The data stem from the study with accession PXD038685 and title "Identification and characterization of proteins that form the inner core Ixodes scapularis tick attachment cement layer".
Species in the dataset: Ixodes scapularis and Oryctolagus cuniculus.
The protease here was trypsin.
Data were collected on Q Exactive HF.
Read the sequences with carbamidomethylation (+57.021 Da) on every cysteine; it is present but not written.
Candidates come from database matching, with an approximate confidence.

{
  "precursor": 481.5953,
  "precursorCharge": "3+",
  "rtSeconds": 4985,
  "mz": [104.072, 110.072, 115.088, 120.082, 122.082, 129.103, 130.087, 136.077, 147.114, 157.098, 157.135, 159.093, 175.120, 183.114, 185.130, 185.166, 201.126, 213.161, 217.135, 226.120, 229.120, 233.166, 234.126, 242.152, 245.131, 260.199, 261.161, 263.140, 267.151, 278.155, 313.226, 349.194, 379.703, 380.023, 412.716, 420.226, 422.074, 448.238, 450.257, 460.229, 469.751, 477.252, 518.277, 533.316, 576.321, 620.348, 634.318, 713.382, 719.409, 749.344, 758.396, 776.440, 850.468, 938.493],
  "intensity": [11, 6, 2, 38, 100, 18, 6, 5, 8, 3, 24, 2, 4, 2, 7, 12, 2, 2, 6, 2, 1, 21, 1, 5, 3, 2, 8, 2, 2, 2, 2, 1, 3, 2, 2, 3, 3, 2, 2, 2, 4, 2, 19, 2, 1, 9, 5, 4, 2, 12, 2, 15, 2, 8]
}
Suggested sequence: LFFPPQHVQAMK, high
Formula: C69H103N17O15S; Theoretical neutral mass: 1441.7540 Da; Intensity explained: 36%; Measured neutral mass: 1441.764 Da
Ions assigned:
147.11: y1
278.16: y2
349.19: y3
477.25: y4
576.32: y5
713.38: y6
938.49: y8
469.75: y8^2
518.28: y9^2
261.16: b2
129.10: y1-H2O
130.09: y1-NH3
460.23: y4-NH3
233.17: a2
110.07: H immonium
120.08: F immonium